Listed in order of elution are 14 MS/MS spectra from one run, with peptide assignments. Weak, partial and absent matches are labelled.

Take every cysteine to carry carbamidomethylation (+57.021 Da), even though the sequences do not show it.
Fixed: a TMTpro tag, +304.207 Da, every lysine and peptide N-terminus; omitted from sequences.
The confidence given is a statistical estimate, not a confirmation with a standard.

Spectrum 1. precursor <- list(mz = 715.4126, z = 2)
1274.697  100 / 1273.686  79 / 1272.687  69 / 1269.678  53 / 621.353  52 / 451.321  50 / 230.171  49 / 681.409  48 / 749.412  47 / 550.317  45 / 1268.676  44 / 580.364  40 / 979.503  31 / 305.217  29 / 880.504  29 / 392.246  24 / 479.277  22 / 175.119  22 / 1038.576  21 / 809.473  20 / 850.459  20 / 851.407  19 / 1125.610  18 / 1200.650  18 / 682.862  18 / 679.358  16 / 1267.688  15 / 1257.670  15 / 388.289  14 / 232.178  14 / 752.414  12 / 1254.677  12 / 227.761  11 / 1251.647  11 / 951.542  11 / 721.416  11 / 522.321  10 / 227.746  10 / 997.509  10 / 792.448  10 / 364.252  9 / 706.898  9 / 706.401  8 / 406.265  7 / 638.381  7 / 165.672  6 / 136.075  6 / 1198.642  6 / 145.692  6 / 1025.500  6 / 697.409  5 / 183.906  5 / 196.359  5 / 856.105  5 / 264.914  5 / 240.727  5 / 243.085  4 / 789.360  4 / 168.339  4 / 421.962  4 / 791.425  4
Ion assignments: 451.321: y1; 580.364: y2; 681.409: y3; 809.473: y4; 880.504: y5; 951.542: y6; 1038.576: y7; 392.246: b1; 479.277: b2; 550.317: b3; 621.353: b4; 749.412: b5; 850.459: b6; 979.503: b7; 792.448: y4-NH3; 364.252: a1; 522.321: a3; 721.416: a5; 706.401: parent-H2O++; 706.898: parent-NH3++; 305.217: whole tag
Interpretation: SSAAQTEK - very strong, 99%

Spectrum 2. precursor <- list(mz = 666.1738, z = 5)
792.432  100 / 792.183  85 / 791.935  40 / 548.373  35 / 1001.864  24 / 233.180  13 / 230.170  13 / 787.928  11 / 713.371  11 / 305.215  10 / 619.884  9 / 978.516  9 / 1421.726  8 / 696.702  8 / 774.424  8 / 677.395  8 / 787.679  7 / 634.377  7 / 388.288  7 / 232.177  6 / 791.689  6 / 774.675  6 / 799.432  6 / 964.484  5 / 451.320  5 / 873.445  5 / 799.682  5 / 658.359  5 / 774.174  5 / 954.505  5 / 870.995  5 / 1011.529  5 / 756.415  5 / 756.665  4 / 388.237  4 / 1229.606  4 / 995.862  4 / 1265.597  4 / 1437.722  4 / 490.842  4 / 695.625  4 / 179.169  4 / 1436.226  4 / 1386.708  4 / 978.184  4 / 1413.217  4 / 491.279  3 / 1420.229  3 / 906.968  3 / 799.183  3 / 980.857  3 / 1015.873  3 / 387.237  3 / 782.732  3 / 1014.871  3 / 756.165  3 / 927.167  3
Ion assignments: 451.320: y1; 548.373: y2; 490.842: y3++; 619.884: y5++; 677.395: y6++; 634.377: y8+++; 491.279: b2; 713.371: b7++; 658.359: b9+++; 696.702: b10+++; 782.732: b12+++; 978.516: b9-NH3++; 305.215: whole tag
Interpretation: GEKEEEDKDDEEKPK picked at isotope +1 - very strong, 99%

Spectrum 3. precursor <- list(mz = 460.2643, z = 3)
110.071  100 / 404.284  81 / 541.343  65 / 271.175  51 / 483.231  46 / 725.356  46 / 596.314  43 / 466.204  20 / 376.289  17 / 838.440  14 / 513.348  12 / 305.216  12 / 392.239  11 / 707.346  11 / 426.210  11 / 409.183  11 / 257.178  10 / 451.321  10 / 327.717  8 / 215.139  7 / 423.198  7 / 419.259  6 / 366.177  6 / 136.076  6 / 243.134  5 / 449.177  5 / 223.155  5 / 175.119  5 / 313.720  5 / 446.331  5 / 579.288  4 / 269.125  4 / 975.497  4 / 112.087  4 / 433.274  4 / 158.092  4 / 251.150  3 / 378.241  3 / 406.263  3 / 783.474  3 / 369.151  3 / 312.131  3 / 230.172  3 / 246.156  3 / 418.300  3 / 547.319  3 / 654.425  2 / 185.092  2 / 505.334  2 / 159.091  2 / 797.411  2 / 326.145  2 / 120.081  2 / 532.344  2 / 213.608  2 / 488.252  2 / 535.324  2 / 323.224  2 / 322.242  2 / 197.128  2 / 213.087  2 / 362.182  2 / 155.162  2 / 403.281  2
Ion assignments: 175.119: y1; 426.210: y4; 213.608: y4++; 483.231: y5; 596.314: y6; 725.356: y7; 838.440: y8; 975.497: y9; 488.252: y9++; 404.284: b1; 541.343: b2; 271.175: b2++; 654.425: b3; 327.717: b3++; 783.474: b4; 392.239: b4++; 158.092: y1-NH3; 312.131: y3-NH3; 409.183: y4-NH3; 466.204: y5-NH3; 579.288: y6-NH3; 707.346: y7-H2O; 376.289: a1; 513.348: a2; 215.139: int. IE-CO; 223.155: int. HI-CO; 243.134: int. IE; 251.150: int. HI; 110.071: immonium H; 112.087: immonium R-NH3; 305.216: whole tag
Interpretation: VHIEIGPD[Dehydrated]GR - strong, 85%; alternatively something else - very weak, 15%

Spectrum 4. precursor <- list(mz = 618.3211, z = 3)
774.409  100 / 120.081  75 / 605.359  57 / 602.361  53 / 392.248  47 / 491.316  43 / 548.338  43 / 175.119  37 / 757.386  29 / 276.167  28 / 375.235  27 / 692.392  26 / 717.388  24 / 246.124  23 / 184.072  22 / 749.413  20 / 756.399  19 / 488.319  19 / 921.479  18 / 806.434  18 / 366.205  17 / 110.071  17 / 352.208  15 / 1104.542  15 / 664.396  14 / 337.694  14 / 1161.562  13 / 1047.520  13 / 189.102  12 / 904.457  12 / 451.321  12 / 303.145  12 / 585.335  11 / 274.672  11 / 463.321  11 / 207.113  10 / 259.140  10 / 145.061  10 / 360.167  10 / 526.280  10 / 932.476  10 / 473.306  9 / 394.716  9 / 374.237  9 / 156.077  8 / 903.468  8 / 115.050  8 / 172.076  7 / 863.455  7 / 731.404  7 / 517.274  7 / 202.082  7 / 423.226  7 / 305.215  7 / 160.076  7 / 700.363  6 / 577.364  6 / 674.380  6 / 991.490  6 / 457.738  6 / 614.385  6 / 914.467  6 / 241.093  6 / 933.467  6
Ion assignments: no ion series assigned
Interpretation: unassigned

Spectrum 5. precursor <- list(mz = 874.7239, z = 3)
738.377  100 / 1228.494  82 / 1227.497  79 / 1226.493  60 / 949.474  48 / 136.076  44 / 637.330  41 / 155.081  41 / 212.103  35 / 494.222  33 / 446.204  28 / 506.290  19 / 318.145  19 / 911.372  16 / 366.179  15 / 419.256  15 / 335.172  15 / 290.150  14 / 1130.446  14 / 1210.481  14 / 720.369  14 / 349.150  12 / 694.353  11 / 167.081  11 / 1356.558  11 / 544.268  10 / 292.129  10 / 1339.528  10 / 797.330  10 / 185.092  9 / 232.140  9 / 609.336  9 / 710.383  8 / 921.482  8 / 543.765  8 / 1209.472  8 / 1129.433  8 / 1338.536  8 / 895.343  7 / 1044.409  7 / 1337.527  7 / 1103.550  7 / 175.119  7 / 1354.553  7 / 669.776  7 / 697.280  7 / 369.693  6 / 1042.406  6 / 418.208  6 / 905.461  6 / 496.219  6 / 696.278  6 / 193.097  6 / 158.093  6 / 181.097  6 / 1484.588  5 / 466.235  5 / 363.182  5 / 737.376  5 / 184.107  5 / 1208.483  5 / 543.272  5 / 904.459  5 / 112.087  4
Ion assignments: 175.119: y1; 232.140: y2; 363.182: y3; 494.222: y4; 696.278: y6; 797.330: y7; 911.372: y8; 1042.406: y9; 1129.433: y10; 1226.493: y11; 1354.553: y12; 419.256: b1; 506.290: b2; 637.330: b3; 738.377: b4; 949.474: b6; 1103.550: b8; 158.093: y1-NH3; 1208.483: y11-H2O; 1209.472: y11-NH3; 1337.527: y12-NH3; 720.369: b4-H2O; 609.336: a3; 710.383: a4; 921.482: a6; 155.081: int. PG; 167.081: int. PS-H2O; 184.107: int. PN-CO; 185.092: int. PS; 212.103: int. PN; 292.129: int. YQ; 318.145: int. PGY; 349.150: int. GYQ; 366.179: int. PNPG; 446.204: int. PGYQ; 112.087: immonium R-NH3; 136.076: immonium Y; 697.280: y6 isotope; 1130.446: y10 isotope; 1210.481: y11-NH3 isotope; 1227.497: y11 isotope; 1228.494: y11 2nd isotope; 1338.536: y12-NH3 isotope; 1339.528: y12-NH3 2nd isotope
Interpretation: NSMTPNPGYQPSMNTSDMMGR picked at isotope +2 - strong, 95%

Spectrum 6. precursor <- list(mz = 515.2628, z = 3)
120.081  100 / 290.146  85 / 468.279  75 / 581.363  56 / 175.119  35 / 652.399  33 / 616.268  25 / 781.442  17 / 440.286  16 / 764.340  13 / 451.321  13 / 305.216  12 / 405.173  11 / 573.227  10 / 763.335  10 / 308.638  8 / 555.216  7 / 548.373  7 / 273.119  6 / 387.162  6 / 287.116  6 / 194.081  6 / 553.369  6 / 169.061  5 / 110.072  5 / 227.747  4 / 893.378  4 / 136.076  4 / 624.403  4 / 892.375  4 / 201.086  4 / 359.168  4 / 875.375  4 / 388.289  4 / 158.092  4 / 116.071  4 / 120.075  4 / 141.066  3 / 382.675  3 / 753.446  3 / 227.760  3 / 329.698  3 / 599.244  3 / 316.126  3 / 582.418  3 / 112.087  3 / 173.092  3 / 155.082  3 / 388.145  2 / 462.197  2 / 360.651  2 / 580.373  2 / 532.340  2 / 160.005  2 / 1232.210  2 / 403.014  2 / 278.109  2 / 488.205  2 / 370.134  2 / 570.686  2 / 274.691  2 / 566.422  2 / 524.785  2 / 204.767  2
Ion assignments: 175.119: y1; 290.146: y2; 387.162: y3; 273.119: y5++; 616.268: y6; 308.638: y6++; 763.335: y7; 892.375: y8; 468.279: b1; 581.363: b2; 652.399: b3; 781.442: b4; 158.092: y1-NH3; 370.134: y3-NH3; 599.244: y6-NH3; 440.286: a1; 553.369: a2; 624.403: a3; 753.446: a4; 155.082: int. AT-H2O; 173.092: int. AT; 201.086: int. AE; 112.087: immonium R-NH3; 120.081: immonium F; 136.076: immonium Y; 305.216: whole tag; 893.378: y8 isotope
Interpretation: YLAEFATGN[Ammonia-loss]DR - moderate, 70%; alternatively something else - very weak, 30%

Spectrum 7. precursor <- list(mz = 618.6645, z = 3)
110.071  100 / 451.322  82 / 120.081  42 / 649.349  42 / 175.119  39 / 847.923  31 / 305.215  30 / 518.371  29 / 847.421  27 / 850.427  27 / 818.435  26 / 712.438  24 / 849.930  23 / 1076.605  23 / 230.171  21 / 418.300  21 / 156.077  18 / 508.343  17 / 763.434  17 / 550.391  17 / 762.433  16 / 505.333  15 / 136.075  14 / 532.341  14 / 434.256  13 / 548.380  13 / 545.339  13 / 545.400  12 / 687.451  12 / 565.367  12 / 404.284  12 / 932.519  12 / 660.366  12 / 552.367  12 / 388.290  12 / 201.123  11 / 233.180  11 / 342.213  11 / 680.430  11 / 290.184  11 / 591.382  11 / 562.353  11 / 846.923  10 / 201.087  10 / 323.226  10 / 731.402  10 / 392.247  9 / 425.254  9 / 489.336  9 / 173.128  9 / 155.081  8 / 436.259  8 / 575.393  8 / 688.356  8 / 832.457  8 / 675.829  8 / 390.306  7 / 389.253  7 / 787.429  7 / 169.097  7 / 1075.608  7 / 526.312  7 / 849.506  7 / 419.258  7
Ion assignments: 175.119: y1; 545.339: y5; 660.366: y6; 731.402: y7; 818.435: y8; 434.256: b1; 649.349: b3; 762.433: b4; 342.213: y3-NH3; 305.215: whole tag; 763.434: b4 isotope
Interpretation: ETNLCLSADVSLAR picked at isotope +1 - very strong, 99%

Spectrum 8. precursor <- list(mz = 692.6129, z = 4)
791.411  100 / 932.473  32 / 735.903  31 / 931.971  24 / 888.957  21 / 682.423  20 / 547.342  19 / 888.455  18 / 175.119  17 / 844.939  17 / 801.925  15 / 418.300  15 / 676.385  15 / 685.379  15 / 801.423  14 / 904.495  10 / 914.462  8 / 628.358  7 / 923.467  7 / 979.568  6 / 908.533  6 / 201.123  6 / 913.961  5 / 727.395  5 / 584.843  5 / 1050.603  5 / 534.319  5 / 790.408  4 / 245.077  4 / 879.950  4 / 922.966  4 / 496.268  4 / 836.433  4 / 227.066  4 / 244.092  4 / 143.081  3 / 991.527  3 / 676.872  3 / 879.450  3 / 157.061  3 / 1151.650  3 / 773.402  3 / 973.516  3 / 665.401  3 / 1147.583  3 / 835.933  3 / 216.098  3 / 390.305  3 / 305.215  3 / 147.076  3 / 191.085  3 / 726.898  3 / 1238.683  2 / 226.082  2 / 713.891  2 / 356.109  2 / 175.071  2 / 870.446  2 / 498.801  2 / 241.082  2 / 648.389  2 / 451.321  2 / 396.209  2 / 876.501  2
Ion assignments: 175.119: y1; 682.423: y6; 498.801: y9++; 534.319: y10++; 584.843: y11++; 628.358: y12++; 685.379: y13++; 735.903: y14++; 801.423: y15++; 844.939: y16++; 888.455: y17++; 931.971: y18++; 418.300: b1; 547.342: b2; 676.385: b3; 791.411: b4; 904.495: b5; 991.527: b6; 665.401: y6-NH3; 908.533: y8-NH3; 979.568: y9-NH3; 1050.603: y10-NH3; 1151.650: y11-NH3; 1238.683: y12-NH3; 676.872: y13-NH3++; 726.898: y14-H2O++; 727.395: y14-NH3++; 835.933: y16-H2O++; 836.433: y16-NH3++; 879.450: y17-H2O++; 879.950: y17-NH3++; 922.966: y18-H2O++; 923.467: y18-NH3++; 773.402: b4-H2O; 973.516: b6-H2O; 1147.583: b8-H2O; 390.305: a1; 648.389: a3; 876.501: a5; 143.081: int. AA; 147.076: int. SS-CO; 157.061: int. SS-H2O; 175.071: int. SS; 201.123: int. IS; 216.098: int. TN; 227.066: int. ED-H2O; 245.077: int. ED; 305.215: whole tag; 801.925: y15++ isotope; 888.957: y17++ isotope; 932.473: y18++ isotope
Interpretation: LEEDISSSMTNSTAASRPPVTLR picked at isotope +1 - very strong, 99%

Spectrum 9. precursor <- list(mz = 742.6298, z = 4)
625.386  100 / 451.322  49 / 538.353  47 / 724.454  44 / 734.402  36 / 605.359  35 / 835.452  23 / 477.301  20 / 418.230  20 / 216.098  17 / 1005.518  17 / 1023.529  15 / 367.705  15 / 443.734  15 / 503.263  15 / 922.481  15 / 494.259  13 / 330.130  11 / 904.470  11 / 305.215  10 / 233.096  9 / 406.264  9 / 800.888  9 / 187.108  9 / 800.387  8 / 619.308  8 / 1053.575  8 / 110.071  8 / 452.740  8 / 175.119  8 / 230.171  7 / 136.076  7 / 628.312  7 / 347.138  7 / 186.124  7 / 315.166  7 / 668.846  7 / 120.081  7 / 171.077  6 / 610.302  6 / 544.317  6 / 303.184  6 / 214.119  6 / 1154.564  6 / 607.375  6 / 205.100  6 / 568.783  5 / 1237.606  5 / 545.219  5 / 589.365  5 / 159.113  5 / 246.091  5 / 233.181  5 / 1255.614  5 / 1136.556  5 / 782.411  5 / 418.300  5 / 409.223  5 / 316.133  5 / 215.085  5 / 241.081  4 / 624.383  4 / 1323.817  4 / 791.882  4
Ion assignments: 451.322: y1; 538.353: y2; 625.386: y3; 724.454: y4; 1053.575: y7; 406.264: b1; 477.301: b2; 605.359: b3; 734.402: b4; 835.452: b5; 922.481: b6; 1023.529: b7; 1154.564: b8; 1255.614: b9; 607.375: y3-H2O; 782.411: y12-NH3++; 904.470: b6-H2O; 1005.518: b7-H2O; 1136.556: b8-H2O; 1237.606: b9-H2O; 159.113: int. VS-CO; 186.124: int. NV-CO; 187.108: int. VS; 205.100: int. TM-CO; 214.119: int. NV; 215.085: int. TM-H2O; 216.098: int. SQ; 233.096: int. TM; 246.091: int. MN; 315.166: int. VSQ; 330.130: int. VDD; 347.138: int. TMN; 305.215: whole tag
Interpretation: TAQETSTMTMNVSQVDDVVSSK picked at isotope +1 - strong, 95%

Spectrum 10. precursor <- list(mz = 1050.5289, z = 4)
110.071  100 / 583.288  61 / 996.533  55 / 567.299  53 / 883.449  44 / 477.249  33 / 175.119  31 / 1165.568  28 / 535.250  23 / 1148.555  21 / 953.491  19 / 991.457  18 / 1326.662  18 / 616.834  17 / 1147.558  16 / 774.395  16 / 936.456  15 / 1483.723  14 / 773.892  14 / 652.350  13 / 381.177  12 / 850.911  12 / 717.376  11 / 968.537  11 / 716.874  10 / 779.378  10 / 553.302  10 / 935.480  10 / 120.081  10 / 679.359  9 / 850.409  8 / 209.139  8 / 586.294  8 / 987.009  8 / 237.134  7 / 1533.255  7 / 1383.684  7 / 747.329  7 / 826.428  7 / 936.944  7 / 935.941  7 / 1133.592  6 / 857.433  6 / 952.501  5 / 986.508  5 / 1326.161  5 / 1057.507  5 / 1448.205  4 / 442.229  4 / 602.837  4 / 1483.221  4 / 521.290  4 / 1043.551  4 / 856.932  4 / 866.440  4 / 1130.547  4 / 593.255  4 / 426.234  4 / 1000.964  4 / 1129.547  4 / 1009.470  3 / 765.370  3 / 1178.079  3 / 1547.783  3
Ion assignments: 175.119: y1; 586.294: y5; 953.491: y9; 477.249: y9++; 1165.568: y11; 583.288: y11++; 850.409: y17++; 935.941: y19++; 1326.161: y26++; 1383.684: y27++; 1448.205: y28++; 1483.723: y29++; 1533.255: y30++; 521.290: b2; 679.359: b4; 826.428: b5; 883.449: b6; 996.533: b7; 1133.592: b8; 567.299: b8++; 616.834: b9++; 652.350: b10++; 716.874: b11++; 1547.783: b12; 774.395: b12++; 866.440: b14++; 987.009: b16++; 1043.551: b17++; 935.480: y9-H2O; 936.456: y9-NH3; 1147.558: y11-H2O; 1148.555: y11-NH3; 991.457: y20-H2O++; 765.370: b12-H2O++; 857.433: b14-H2O++; 968.537: a7; 209.139: int. HV-CO; 237.134: int. HV; 381.177: int. PPAD; 426.234: int. PSIQ; 535.250: int. PGPPAD; 593.255: int. PPADPD; 110.071: immonium H; 120.081: immonium F; 717.376: b11++ isotope; 850.911: y17++ isotope; 1326.662: y26++ isotope
Interpretation: SEGTFGIHVAEN[Deamidated]PSIQLLEGNPGPPADPDGGPRPQADR picked at isotope +1 - weak, 55%; alternatively SEGTFGIHVAENPSIQLLEGN[Deamidated]PGPPADPDGGPRPQADR picked at isotope +1 - very weak, 15%; alternatively SEGTFGIHVAENPSIQLLEGNPGPPADPDGGPRPQADR picked at isotope +2 - very weak, 15%; alternatively SEGTFGIHVAENPSIQ[Deamidated]LLEGNPGPPADPDGGPRPQADR picked at isotope +1 - very weak, 5%
The 1 Da shift has two readings: isotope or deamidation.

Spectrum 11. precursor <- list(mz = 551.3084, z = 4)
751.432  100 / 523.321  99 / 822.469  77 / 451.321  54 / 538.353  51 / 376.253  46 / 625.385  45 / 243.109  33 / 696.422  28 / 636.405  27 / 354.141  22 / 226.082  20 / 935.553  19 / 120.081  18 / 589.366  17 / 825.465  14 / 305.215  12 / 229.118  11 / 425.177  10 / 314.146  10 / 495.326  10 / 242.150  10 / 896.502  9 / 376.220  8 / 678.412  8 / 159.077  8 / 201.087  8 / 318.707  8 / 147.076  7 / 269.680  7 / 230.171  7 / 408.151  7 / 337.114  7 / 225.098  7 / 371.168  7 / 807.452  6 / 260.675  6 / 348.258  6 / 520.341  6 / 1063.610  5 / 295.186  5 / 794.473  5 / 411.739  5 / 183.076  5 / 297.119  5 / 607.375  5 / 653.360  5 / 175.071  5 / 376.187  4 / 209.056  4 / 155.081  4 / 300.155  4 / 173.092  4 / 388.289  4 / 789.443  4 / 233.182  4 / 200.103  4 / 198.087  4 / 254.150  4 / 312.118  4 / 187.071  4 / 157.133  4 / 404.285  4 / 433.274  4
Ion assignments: 451.321: y1; 538.353: y2; 269.680: y2++; 625.385: y3; 696.422: y4; 825.465: y5; 896.502: y6; 376.253: b1; 523.321: b2; 636.405: b3; 751.432: b4; 822.469: b5; 935.553: b6; 1063.610: b7; 520.341: y2-H2O; 260.675: y2-H2O++; 607.375: y3-H2O; 678.412: y4-H2O; 807.452: y5-H2O; 348.258: a1; 495.326: a2; 794.473: a5; 147.076: int. SS-CO; 159.077: int. AS; 173.092: int. AE-CO; 175.071: int. SS; 183.076: int. AE-H2O; 187.071: int. DA; 200.103: int. QA; 201.087: int. AE; 229.118: int. LD; 242.150: int. LQ; 243.109: int. QN; 300.155: int. LDA; 314.146: int. NQA; 371.168: int. QNQ; 376.187: int. FLD; 120.081: immonium F; 305.215: whole tag
Interpretation: AFLDALQNQAEASSK picked at isotope +1 - very strong, 99%

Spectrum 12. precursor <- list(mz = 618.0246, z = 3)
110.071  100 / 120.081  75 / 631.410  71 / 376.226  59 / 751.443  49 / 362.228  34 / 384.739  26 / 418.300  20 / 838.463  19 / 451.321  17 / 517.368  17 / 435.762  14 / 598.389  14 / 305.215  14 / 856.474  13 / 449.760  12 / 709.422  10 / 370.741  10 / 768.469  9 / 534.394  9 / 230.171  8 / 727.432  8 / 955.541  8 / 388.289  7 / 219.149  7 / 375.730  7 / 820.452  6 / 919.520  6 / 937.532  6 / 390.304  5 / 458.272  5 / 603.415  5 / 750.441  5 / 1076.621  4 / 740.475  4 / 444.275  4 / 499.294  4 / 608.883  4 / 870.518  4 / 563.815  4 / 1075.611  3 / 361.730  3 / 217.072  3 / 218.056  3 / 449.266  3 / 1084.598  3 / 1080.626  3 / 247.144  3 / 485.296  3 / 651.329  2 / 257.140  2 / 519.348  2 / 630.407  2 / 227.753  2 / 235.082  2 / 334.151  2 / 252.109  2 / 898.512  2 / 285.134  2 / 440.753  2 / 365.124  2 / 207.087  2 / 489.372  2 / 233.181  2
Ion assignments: no ion series assigned
Interpretation: no peptide assigned

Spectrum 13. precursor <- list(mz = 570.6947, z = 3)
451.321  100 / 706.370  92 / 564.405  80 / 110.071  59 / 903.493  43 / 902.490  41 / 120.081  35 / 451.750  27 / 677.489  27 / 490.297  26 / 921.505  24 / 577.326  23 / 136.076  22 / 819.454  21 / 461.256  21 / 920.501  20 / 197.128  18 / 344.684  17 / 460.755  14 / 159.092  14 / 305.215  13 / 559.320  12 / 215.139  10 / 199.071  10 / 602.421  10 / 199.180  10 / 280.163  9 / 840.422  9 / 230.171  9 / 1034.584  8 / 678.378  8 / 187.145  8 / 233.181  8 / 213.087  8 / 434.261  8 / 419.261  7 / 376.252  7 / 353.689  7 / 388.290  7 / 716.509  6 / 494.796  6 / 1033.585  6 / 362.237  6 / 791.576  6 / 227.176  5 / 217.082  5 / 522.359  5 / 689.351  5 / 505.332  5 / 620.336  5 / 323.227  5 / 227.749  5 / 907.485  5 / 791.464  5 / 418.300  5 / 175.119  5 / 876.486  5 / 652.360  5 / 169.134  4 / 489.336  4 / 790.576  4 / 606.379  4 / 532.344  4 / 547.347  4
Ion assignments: 451.321: y1; 564.405: y2; 677.489: y3; 790.576: y4; 362.237: b1; 490.297: b2; 577.326: b3; 706.370: b4; 819.454: b5; 920.501: b6; 1033.585: b7; 559.320: b3-H2O; 902.490: b6-H2O; 678.378: a4; 791.464: a5; 187.145: int. LT-CO; 197.128: int. LT-H2O; 199.071: int. SE-H2O; 199.180: int. LL-CO; 215.139: int. LT; 217.082: int. SE; 227.176: int. LL; 305.215: whole tag; 903.493: b6-H2O isotope
Interpretation: GQSELTLLLK - very strong, 99%

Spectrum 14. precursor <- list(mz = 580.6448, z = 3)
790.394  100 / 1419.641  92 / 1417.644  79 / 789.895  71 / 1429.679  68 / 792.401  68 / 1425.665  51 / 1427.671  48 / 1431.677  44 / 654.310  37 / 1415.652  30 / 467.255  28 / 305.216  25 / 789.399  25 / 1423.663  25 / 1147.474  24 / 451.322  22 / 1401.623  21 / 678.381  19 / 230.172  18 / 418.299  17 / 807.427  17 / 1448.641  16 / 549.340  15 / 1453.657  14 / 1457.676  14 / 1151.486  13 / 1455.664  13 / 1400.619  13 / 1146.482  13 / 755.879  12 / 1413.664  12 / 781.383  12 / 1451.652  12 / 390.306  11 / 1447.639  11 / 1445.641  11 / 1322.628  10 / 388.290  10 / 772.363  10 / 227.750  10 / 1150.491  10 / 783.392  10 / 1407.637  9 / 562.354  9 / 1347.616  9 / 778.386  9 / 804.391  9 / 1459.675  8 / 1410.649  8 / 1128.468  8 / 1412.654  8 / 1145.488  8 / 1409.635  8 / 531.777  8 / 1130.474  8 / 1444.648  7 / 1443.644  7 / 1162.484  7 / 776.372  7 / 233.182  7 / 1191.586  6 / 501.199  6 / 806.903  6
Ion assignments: 451.322: y1; 467.255: y5++; 531.777: y6++; 1191.586: y7; 1322.628: y8; 418.299: b1; 549.340: b2; 678.381: b3; 807.427: b4; 390.306: a1; 305.216: whole tag
Interpretation: LMEEIMSEK, carrying a sodium ion in place of a proton (+21.982 Da) at an undetermined site - weak, 40%; alternatively something else - weak, 60%

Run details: The sample under study is from Homo sapiens. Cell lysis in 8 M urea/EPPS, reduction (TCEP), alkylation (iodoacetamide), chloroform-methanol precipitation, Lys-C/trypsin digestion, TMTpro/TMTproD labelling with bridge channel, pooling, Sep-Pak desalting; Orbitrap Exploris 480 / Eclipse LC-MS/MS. Recorded for this sample: material: cells. Protease: trypsin. Fragmentation = HCD.